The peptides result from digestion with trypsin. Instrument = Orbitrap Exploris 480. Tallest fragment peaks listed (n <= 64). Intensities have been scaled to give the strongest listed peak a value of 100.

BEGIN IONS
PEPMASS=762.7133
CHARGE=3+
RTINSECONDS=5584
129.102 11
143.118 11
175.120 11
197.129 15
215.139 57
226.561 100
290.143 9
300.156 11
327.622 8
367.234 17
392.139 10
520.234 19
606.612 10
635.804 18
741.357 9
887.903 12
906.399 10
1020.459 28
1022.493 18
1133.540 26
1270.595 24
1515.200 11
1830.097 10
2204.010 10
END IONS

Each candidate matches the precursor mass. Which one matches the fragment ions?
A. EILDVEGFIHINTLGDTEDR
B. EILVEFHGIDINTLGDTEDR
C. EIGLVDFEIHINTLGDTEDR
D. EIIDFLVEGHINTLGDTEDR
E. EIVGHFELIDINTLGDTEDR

C (EIGLVDFEIHINTLGDTEDR). Totals of matched b and y ions: 9 for A, 7 for B, 11 for C, 9 for D and 7 for E.

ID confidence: confident, 99%
Fragment matches: y1 (175.120) | y2 (290.143) | y4 (520.234) | y8 (906.399) | y9 (1020.459) | y10 (1133.540) | y11 (1270.595) | y11++ (635.804) | y15++ (887.903) | y18++ (1022.493) | b3 (300.156) | a2 (215.139)